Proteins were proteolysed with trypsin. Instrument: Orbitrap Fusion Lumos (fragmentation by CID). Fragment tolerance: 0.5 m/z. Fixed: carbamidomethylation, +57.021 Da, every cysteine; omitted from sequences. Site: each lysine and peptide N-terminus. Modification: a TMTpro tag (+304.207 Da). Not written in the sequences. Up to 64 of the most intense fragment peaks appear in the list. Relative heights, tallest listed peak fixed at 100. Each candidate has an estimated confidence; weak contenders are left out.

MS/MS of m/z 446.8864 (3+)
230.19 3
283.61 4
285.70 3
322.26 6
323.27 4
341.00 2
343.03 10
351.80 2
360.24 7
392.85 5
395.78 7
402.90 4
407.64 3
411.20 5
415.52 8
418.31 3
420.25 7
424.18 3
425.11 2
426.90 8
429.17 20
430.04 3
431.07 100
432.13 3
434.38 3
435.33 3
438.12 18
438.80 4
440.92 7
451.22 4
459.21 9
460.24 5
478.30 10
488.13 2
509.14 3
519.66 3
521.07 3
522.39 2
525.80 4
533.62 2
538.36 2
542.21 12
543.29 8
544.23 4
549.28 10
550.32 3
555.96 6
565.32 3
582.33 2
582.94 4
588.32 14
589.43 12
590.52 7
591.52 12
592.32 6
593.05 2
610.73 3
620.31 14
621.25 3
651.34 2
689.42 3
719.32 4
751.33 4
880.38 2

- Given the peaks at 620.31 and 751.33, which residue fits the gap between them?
  The residue matching the gap of 131.02 is methionine (M), residue mass 131.04.

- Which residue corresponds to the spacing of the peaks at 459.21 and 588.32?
  Gap of 129.11 observed, consistent with residue mass 129.04 for glutamate (E).

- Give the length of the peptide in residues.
  The peptide is 8 residues long.

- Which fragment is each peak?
  322.26 = y2, 360.24 = y5(2+), 395.78 = y6(2+), 420.25 = b1, 459.21 = y3, 549.28 = b2, 550.32 = b2 M+1, 588.32 = y4, 620.31 = b3, 621.25 = b3 M+1, 719.32 = y5, 751.33 = b4, 880.38 = b5

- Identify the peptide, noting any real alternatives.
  {"DEAMEHFR": "99%"}

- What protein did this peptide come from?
  Complex I intermediate-associated protein 30, mitochondrial (Ndufaf1, A6HPG9), residues 89 to 96.

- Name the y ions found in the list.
  y2, y3, y4, y5 and y6.